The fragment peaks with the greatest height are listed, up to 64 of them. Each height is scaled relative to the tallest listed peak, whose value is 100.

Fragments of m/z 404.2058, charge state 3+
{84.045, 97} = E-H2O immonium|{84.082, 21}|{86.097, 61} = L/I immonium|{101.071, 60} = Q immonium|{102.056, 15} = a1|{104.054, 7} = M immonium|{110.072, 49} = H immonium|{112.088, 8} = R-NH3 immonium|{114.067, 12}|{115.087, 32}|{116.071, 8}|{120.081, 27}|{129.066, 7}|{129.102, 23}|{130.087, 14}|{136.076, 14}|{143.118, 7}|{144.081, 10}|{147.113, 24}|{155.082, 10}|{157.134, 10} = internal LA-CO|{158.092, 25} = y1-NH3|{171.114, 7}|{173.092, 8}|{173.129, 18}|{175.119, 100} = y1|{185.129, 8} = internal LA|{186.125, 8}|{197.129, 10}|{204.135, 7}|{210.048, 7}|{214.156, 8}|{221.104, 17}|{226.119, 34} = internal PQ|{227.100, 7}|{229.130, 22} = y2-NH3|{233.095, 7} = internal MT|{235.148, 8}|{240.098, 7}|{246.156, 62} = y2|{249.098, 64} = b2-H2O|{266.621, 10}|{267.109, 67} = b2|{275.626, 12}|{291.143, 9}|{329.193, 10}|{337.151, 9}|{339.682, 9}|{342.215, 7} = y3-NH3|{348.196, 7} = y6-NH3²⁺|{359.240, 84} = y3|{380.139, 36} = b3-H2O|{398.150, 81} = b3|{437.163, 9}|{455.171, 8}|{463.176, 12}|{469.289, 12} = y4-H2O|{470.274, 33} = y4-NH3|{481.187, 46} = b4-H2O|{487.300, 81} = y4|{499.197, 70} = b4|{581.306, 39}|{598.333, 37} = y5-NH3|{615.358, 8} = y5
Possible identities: {"EHMTPQQLAR": 0.99}
Modified residues: none | Precursor error: +2.6 ppm | Explained intensity: 73% | Backbone bonds with an ion: 8 of 9 | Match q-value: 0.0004 | Source protein: HIG1 domain-containing protein (CELE_M05D6.5, Q21524) | Protein's organism: Caenorhabditis elegans | Order not fixed by the main ion series: E1-H2

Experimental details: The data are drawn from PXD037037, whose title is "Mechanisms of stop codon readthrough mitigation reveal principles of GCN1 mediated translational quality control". Species listed for the study: Caenorhabditis elegans and Homo sapiens. Proteins were cut into peptides with trypsin. Note that the data were acquired on Q Exactive HF with HCD fragmentation.